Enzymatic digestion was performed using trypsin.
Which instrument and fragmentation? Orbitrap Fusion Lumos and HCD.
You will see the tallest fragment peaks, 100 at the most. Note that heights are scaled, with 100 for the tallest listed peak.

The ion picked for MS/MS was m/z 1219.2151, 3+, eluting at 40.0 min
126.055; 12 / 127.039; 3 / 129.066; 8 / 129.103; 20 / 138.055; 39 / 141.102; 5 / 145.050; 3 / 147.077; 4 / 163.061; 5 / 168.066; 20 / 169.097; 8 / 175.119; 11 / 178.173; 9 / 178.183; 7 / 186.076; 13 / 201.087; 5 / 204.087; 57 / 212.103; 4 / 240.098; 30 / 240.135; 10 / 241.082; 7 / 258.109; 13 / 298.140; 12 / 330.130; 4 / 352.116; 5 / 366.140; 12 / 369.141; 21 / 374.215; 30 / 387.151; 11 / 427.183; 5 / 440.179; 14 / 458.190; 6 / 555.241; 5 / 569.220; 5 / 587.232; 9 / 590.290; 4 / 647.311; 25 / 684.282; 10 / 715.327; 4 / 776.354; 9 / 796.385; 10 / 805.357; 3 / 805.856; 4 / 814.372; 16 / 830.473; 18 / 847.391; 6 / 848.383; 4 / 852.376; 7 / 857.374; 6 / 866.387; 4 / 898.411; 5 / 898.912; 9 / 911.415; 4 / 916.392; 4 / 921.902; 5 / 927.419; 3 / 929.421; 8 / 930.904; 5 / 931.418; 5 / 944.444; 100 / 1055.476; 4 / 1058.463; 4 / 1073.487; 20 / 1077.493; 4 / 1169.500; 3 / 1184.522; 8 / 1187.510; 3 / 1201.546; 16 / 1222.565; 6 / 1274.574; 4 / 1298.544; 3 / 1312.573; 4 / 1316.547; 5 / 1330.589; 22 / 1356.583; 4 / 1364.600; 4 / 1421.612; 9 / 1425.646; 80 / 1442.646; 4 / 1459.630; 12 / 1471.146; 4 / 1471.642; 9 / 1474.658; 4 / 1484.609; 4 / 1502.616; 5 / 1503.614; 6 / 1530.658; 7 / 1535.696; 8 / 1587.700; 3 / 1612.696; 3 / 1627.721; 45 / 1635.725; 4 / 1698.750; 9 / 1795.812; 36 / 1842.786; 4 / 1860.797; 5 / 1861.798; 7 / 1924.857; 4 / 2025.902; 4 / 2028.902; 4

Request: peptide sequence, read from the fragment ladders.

The neutral mass is 3654.623 Da for the 3+ precursor at m/z 1219.2151.

The y series goes from the C-terminus, and its starting value is water plus a proton (19.018):
y1 175.119: +156.101 = R
y3 374.215: +199.096 = a gap that may be A + Q (this step gives no order)
y5 590.290: +216.075 = a gap that may be D + T, or E + S (this step gives no order)
y6 647.311: +57.021 = G
y7 776.354: +129.043 = E
y8 847.391: +71.037 = A
y9 944.444: +97.053 = P
y10 1073.487: +129.043 = E
y11 1201.546: +128.059 = Q
y12 1330.589: +129.043 = E
y13 1459.630: +129.041 = E
y14 1530.658: +71.028 = A
y15 1627.721: +97.063 = P
y16 1698.750: +71.029 = A
y17 1795.812: +97.062 = P
y18 1924.857: +129.045 = E
y19 2025.902: +101.045 = T
How far from the last y ion to MH+? 1629.73 = a gap of unknown composition

The b ladder begins at 1.007 (a proton) and is read from the N-terminus:
b2 258.109: +257.102 = a gap that may be A + W, or C(+57.02) + P, or E + Q (this step gives no order)
b3 387.151: +129.042 = E
b4 458.190: +71.039 = A
b5 587.232: +129.042 = E
b6 715.327: +128.095 = K
b8 929.421: +214.094 = a gap that may be D + V (this step gives no order)
b9 1058.463: +129.042 = E
b10 1187.510: +129.047 = E
b11 1316.547: +129.037 = E
b ion 1502.616: +186.069 = a gap that may be W, or A + D, or E + G (this step gives no order)
b ion 1860.797: +358.181 = a gap of unknown composition
b ion 2028.902: +168.105 = a gap that may be A + P (this step gives no order)

Joining the ladders at b 1502.616 and y 2025.902: 128.12 = K

What the steps support is [257.102]EAEK[214.094]EEE[186.069]KTEPAPAEEQEPAEG[216.075][199.096]R; they leave the rest open.

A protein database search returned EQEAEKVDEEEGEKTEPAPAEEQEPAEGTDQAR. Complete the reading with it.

257.102 = EQ (calculated 257.101)
214.094 = VD (calculated 214.095)
186.069 = GE (calculated 186.064)
216.075 = TD (calculated 216.075)
199.096 = QA (calculated 199.096)
The peptide's calculated mass is 3654.593 Da.

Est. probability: 99%
Peak assignments:
141.102	int(PA-CO)
169.097	int(PA)
175.119	y1
201.087	int(EA)
240.098	b2-H2O
240.135	int(APA)
241.082	b2-NH3
258.109	b2
298.140	int(EPA)
330.130	int(EAE)
369.141	b3-H2O
374.215	y3
387.151	b3
427.183	int(PAEE)
440.179	b4-H2O
458.190	b4
555.241	int(PAEEQ)
569.220	b5-H2O
587.232	b5
590.290	y5
647.311	y6
684.282	int(PAEEQE)
715.327	b6
776.354	y7
796.385	b7-H2O
805.357	y15-H2O(2+)
805.856	y15-NH3(2+)
814.372	y15(2+)
847.391	y8
857.374	b15-H2O(2+)
866.387	b15(2+)
898.411	y17(2+)
898.912	y17(2+) 13C
911.415	b8-H2O
921.902	b16-H2O(2+)
927.419	y9-NH3
929.421	b8
930.904	b16(2+)
944.444	y9
1055.476	y10-H2O
1058.463	b9
1073.487	y10
1077.493	y20(2+)
1169.500	b10-H2O
1184.522	y11-NH3
1187.510	b10
1201.546	y11
1298.544	b11-H2O
1312.573	y12-H2O
1316.547	b11
1330.589	y12
1356.583	b24(2+)
1421.612	y26(2+)
1459.630	y13
1471.146	y27(2+)
1471.642	y27(2+) 13C
1484.609	b13-H2O
1502.616	b13
1503.614	b13 13C
1530.658	y14
1612.696	b14-H2O
1627.721	y15
1698.750	y16
1795.812	y17
1842.786	b16-H2O
1860.797	b16
1861.798	b16 13C
1924.857	y18
2025.902	y19
2028.902	b18